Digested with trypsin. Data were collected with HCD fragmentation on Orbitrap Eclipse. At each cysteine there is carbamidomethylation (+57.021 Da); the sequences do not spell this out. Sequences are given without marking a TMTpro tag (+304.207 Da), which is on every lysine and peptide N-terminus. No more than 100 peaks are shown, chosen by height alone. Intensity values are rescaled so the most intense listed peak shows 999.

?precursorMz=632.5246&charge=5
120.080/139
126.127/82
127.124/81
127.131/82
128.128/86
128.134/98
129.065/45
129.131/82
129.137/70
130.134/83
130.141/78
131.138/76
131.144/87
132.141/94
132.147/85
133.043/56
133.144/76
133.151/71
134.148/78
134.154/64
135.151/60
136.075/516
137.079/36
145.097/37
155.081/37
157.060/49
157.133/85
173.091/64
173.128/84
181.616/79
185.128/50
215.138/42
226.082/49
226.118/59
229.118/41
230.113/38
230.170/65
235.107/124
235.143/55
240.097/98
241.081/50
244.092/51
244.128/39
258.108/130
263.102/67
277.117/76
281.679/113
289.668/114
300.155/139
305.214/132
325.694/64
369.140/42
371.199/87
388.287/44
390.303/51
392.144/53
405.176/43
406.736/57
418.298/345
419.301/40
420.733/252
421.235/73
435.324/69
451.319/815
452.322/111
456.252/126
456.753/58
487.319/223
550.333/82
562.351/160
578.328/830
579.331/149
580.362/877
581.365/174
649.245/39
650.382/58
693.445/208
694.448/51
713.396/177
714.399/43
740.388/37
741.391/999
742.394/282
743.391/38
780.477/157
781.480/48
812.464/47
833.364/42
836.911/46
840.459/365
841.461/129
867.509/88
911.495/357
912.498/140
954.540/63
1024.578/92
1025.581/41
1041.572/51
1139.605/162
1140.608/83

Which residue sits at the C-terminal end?
Lysine (K)

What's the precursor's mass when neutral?
3157.587 Da, which is the difference m/z − 1.00728 multiplied by 5.

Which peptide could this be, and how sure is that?
LCYVALDFEQEMATAASSSSLEK
P(correct): 0.99
Other candidates: n/a

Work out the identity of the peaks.
120.080	immonium F
126.127	tag reporter
127.124	tag reporter
127.131	tag reporter
128.128	tag reporter
128.134	tag reporter
129.131	tag reporter
129.137	tag reporter
130.134	tag reporter
130.141	tag reporter
131.138	tag reporter
131.144	tag reporter
132.141	tag reporter
132.147	tag reporter
133.043	immonium C(cam)
133.144	tag reporter
133.151	tag reporter
134.148	tag reporter
134.154	tag reporter
135.151	tag reporter
136.075	immonium Y
137.079	immonium Y isotope
145.097	int(AT-CO)
155.081	int(AT-H2O)
157.133	int(AL-CO)
173.091	int(AT)
185.128	int(AL)
226.118	int(ATA-H2O)
229.118	int(LD)
230.113	int(AAS)
235.107	int(DF-CO)
240.097	int(EQ-H2O)
244.128	int(ATA)
258.108	int(EQ)
263.102	int(DF)
277.117	int(FE)
281.679	y2-H2O^2+
300.155	int(ALD)
305.214	whole tag
390.303	a1
392.144	int(DFE)
405.176	int(FEQ)
418.298	b1
419.301	b1 isotope
451.319	y1
452.322	y1 isotope
550.333	a2
562.351	y2-H2O
578.328	b2
579.331	b2 isotope
580.362	y2
581.365	y2 isotope
693.445	y3
694.448	y3 isotope
713.396	a3
714.399	a3 isotope
741.391	b3
742.394	b3 isotope
743.391	b3 2nd isotope
780.477	y4
781.480	y4 isotope
812.464	a4
840.459	b4
841.461	b4 isotope
867.509	y5
911.495	b5
912.498	b5 isotope
954.540	y6
1024.578	b6
1025.581	b6 isotope
1041.572	y7
1139.605	b7
1140.608	b7 isotope

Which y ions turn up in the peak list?
y1, y2, y3, y4, y5, y6 and y7.

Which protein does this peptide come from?
Actin, cytoplasmic 2 (ACTG1, P63261), residues 216 to 238; it is shared, with other genes numbering 2.

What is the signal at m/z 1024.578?
What appears at m/z 1024.578 is b6, namely the first 6 residues (LCYVAL), charge 1+.